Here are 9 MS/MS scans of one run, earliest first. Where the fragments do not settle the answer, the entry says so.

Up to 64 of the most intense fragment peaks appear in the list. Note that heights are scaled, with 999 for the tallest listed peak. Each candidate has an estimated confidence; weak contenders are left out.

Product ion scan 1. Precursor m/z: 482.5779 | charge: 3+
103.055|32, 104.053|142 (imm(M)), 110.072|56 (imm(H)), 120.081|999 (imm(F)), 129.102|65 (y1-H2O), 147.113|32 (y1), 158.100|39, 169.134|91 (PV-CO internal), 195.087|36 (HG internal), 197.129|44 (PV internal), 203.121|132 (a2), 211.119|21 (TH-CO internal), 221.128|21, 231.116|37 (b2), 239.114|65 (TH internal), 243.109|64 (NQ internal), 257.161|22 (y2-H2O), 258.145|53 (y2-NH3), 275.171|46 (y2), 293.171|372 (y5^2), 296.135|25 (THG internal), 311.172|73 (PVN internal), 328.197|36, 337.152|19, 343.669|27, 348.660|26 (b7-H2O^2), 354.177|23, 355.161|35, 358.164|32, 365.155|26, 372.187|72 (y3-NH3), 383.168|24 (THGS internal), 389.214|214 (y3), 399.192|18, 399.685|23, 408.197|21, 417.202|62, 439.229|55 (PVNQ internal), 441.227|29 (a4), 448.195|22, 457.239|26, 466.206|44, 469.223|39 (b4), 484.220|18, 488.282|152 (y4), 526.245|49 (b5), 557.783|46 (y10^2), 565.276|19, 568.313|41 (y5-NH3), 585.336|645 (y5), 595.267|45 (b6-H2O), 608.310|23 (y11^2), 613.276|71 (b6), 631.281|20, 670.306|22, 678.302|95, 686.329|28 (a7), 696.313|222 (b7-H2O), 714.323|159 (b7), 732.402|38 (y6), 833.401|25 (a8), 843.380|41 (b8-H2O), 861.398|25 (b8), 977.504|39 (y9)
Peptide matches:
1. MVTHGSTFPVNQK	99%
Chemical formula: C63H100N18O19S | Theoretical neutral mass: 1444.7133 Da | Explained intensity: 87% | Bonds covered: 11 of 12 | Neutral mass: 1444.712 Da

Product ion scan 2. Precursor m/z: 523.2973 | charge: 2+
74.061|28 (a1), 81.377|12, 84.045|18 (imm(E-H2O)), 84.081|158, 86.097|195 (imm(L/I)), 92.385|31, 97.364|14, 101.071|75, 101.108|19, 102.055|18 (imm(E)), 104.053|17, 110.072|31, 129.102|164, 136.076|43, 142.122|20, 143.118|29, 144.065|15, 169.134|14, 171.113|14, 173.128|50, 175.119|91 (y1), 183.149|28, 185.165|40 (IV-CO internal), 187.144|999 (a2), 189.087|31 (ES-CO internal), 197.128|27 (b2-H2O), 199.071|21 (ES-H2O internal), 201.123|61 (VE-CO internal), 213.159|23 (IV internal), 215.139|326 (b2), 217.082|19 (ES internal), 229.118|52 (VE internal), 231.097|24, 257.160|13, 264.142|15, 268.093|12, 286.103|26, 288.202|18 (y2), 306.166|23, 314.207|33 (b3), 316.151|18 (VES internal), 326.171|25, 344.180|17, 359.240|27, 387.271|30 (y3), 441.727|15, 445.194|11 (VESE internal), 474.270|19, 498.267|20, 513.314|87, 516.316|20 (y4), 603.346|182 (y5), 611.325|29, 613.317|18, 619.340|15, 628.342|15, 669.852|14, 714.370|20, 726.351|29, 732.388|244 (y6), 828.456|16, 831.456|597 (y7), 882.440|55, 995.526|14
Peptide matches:
1. TIVESEVLR	50%
2. TIVESEVIR	50%
I/L variants: identical fragment masses.
Neutral mass: 1044.580 Da

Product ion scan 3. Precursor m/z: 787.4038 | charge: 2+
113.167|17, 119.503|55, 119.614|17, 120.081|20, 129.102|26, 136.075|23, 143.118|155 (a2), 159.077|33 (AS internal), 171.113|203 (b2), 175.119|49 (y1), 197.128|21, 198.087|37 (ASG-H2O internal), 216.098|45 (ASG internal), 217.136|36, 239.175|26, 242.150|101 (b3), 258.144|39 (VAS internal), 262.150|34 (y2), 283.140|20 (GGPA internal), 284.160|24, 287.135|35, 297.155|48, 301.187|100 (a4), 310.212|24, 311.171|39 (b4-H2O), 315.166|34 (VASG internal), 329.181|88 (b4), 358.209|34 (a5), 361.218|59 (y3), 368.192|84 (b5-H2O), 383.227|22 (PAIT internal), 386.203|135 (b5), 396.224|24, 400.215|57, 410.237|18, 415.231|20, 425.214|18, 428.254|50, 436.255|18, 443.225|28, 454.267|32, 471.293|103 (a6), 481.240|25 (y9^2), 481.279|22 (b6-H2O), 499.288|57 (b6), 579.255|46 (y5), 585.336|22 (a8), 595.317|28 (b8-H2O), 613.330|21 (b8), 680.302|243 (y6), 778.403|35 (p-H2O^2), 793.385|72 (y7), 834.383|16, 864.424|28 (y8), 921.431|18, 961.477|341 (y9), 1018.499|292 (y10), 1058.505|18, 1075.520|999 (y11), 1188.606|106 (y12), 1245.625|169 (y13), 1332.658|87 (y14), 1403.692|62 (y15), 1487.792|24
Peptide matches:
1. AVASGIGGPAITCDVSR	90%
Neutral mass: 1572.793 Da

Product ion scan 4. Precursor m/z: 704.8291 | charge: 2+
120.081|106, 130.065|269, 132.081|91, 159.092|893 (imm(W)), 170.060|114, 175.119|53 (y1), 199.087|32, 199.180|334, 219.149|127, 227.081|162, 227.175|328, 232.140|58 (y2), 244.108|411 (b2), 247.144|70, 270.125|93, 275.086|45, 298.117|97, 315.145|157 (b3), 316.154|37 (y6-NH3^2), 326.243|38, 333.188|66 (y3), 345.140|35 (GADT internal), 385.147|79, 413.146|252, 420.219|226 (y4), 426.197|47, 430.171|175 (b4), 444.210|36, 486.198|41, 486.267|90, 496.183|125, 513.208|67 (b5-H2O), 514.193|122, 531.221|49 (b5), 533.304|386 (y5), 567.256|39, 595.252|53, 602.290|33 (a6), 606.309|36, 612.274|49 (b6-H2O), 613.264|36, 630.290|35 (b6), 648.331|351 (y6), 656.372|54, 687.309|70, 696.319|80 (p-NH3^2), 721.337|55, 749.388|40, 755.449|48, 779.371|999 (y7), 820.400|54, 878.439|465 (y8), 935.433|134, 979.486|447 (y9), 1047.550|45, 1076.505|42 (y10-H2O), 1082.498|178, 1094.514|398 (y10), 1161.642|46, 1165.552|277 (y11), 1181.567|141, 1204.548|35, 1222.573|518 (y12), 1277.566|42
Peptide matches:
1. WGADTVMDLSTGR	99%
Chemical formula: C59H93N17O21S | Theoretical neutral mass: 1407.6453 Da | Explained intensity: 62% | Bonds covered: 12 of 12 | Neutral mass: 1407.644 Da
Probably co-isolated: LIVFDVDETTGAK/2 at m/z 704.37, with b2 227.175, b3 326.243, y6 606.309, y7 721.337, y8 820.400, y9 935.433, y10 1082.498, y11 1181.567

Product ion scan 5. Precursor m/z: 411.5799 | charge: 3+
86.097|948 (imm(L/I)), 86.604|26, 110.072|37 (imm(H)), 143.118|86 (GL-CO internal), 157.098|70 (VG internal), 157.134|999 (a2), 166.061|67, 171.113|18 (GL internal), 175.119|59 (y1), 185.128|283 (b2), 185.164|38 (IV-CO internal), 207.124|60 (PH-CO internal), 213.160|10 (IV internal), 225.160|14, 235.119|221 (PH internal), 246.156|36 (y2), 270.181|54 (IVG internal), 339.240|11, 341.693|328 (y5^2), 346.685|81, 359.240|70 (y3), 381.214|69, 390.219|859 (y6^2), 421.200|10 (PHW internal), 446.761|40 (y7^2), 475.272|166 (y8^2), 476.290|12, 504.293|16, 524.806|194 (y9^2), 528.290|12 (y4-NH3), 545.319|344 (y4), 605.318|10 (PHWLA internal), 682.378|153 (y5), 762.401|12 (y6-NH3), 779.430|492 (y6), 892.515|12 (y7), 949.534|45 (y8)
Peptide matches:
1. AIVGLPHWLAR	99%
Chemical formula: C59H93N17O12 | Theoretical neutral mass: 1231.7190 Da | Explained intensity: 95% | Bonds covered: 9 of 10 | Neutral mass: 1231.718 Da

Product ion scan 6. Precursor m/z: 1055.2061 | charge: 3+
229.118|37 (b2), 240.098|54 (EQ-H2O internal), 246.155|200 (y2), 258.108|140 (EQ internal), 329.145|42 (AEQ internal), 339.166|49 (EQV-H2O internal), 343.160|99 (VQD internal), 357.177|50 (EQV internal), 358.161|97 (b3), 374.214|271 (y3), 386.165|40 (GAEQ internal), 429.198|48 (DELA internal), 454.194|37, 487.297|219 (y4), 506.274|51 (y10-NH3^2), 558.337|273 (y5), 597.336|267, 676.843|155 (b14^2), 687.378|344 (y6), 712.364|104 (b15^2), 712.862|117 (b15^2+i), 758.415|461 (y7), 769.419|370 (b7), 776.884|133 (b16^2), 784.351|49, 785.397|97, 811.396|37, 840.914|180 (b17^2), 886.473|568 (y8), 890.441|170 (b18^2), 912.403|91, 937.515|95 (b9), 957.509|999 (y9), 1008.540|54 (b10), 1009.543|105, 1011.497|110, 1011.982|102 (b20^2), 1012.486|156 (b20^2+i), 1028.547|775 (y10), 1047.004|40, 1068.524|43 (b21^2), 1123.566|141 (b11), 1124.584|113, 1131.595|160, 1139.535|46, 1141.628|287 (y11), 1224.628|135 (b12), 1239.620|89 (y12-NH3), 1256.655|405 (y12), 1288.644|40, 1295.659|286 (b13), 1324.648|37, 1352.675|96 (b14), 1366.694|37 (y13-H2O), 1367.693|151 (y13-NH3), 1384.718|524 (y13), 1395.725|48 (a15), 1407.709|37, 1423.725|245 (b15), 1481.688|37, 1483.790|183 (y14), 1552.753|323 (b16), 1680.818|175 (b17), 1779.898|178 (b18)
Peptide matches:
1. IDELAARPAADTAGAEQVQDLAAQAEALQAR	98%
Chemical formula: C132H219N41O49 | Theoretical neutral mass: 3162.5905 Da | Explained intensity: 88% | Bonds covered: 24 of 30 | Neutral mass: 3162.596 Da

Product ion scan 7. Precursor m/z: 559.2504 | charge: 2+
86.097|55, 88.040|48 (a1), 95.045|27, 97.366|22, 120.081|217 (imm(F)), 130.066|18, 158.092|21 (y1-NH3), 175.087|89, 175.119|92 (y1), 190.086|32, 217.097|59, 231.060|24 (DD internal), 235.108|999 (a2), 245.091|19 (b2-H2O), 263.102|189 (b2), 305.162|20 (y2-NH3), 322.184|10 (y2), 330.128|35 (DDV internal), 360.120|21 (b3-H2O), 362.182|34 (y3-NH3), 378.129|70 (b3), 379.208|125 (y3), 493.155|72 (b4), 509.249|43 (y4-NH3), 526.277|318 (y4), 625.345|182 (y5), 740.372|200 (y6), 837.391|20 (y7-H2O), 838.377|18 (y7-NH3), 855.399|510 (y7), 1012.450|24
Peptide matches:
1. DFDDVFGFR	99%
Chemical formula: C52H68N12O16 | Theoretical neutral mass: 1116.4876 Da | Explained intensity: 91% | Bonds covered: 7 of 8 | Neutral mass: 1116.486 Da

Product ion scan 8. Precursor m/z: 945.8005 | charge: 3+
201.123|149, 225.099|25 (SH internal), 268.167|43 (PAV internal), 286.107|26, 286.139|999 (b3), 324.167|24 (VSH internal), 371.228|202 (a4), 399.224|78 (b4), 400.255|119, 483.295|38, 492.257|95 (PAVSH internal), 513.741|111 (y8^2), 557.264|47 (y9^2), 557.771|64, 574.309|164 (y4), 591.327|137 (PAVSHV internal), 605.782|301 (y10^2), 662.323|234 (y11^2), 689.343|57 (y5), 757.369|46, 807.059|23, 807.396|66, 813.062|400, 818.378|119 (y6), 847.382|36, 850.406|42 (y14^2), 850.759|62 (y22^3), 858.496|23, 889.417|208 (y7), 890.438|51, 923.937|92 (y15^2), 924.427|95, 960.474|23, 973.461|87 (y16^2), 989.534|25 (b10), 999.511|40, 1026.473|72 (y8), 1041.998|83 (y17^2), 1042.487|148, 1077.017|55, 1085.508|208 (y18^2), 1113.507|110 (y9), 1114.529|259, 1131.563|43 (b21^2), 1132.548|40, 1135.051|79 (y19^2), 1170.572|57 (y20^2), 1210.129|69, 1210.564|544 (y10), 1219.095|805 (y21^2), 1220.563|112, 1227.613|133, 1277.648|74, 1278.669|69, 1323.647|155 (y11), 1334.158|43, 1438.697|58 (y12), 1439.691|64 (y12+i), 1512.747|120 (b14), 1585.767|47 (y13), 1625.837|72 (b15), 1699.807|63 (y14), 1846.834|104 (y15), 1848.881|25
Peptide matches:
1. GLDIPAVSHVFNFDLPSHAEDYVHR	99%
Chemical formula: C129H187N35O38 | Theoretical neutral mass: 2834.3776 Da | Explained intensity: 72% | Bonds covered: 19 of 24 | Neutral mass: 2834.380 Da

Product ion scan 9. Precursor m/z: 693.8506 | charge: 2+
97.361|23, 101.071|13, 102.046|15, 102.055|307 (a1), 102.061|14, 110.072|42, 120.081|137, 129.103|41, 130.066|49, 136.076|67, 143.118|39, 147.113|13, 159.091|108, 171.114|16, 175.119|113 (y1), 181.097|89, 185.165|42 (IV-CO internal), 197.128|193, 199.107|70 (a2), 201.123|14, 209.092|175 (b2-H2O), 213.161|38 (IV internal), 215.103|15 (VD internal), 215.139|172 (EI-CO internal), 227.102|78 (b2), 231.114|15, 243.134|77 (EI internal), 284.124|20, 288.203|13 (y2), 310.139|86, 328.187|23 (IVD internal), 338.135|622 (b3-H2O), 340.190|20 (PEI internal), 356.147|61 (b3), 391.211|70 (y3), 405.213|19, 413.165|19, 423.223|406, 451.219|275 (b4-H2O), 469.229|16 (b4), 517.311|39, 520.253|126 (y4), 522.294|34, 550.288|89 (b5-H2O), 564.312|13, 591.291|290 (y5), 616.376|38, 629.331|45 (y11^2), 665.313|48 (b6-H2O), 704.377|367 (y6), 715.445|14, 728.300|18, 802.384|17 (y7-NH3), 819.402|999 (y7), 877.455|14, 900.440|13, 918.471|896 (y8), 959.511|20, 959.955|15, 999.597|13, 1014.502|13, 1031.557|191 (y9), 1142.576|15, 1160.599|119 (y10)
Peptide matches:
1. EPEIVDLAECLR	90%
Neutral mass: 1385.687 Da

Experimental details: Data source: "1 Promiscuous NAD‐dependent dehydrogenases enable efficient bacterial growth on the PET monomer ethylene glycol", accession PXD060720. Sample: Paracoccus denitrificans SD1. The protease used was trypsin. Instrument: Orbitrap Exploris 480, HCD.